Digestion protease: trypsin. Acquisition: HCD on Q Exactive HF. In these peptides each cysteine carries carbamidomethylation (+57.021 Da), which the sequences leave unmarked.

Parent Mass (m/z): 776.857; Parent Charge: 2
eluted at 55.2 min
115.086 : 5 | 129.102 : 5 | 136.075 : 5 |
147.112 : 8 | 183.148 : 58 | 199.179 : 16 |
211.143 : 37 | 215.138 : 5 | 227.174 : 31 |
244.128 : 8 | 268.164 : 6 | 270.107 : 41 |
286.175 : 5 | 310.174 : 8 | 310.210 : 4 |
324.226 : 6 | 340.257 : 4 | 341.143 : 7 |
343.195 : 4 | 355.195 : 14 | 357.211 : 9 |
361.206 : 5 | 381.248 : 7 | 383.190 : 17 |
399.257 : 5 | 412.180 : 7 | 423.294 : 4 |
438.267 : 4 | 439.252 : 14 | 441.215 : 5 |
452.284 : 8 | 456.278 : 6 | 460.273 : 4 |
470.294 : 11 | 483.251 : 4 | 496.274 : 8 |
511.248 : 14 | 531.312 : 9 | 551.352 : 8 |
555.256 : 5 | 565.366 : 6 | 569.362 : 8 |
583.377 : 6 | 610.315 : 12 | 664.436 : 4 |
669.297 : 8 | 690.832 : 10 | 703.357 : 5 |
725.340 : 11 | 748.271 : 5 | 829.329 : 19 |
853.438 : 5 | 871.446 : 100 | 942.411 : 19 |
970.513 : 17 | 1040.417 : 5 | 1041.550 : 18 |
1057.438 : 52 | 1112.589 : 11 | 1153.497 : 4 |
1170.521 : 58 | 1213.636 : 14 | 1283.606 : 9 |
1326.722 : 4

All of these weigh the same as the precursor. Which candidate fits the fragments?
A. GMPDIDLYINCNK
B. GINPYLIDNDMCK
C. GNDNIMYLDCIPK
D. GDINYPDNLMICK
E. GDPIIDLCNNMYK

Option: E; peptide: GDPIIDLCNNMYK.

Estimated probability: 0.99
Assigned peaks: 147.11 y1+, 310.17 y2+, 441.22 y3+, 555.26 y4+, 669.30 y5+, 829.33 y6+, 942.41 y7+, 1057.44 y8+, 1170.52 y9+, 1283.61 y10+, 690.83 y11++, 270.11 b3+, 383.19 b4+, 496.27 b5+, 129.10 y1-H2O+, 1040.42 y8-NH3+, 1153.50 y9-NH3+, 355.20 a4+, 324.23 internal-PII, 439.25 internal-DPII, 136.08 imm. Y